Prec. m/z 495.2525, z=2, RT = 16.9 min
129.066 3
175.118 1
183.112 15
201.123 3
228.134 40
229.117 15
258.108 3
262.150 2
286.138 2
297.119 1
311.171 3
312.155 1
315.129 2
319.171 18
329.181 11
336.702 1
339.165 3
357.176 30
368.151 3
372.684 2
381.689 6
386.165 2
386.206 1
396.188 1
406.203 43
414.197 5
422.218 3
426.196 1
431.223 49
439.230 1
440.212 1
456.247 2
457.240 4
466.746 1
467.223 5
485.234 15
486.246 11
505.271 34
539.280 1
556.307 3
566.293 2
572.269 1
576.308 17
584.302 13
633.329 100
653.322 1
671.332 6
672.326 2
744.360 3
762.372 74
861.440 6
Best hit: GAVEGAVSGSR
Match probability: 99%
Formula: C39H68N14O16
Calculated monoisotopic mass: 988.4938 Da
Bonds covered: 10 of 10
Peak identities:
b2+ 129.066
y1+ 175.118
internal-VE-CO 201.123
b3+ 228.134
internal-VE 229.117
internal-EGA 258.108
y2+ 262.150
internal-VEG 286.138
y3+ 319.171
a4+ 329.181
b4-H2O+ 339.165
b4+ 357.176
y8-H2O++ 372.684
y8++ 381.689
b5-H2O+ 396.188
y4+ 406.203
b5+ 414.197
y9-H2O++ 422.218
y9++ 431.223
a6+ 457.240
y10++ 466.746
b6-H2O+ 467.223
b6+ 485.234
p-H2O++ 486.246
y5+ 505.271
a7+ 556.307
b7-H2O+ 566.293
y6+ 576.308
b7+ 584.302
y7+ 633.329
b8-H2O+ 653.322
b8+ 671.332
y8-H2O+ 744.360
y8+ 762.372
y9+ 861.440

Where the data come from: Recorded for this sample: run type: standard. Precursors were fragmented using HCD. The peptides are synthetic standards.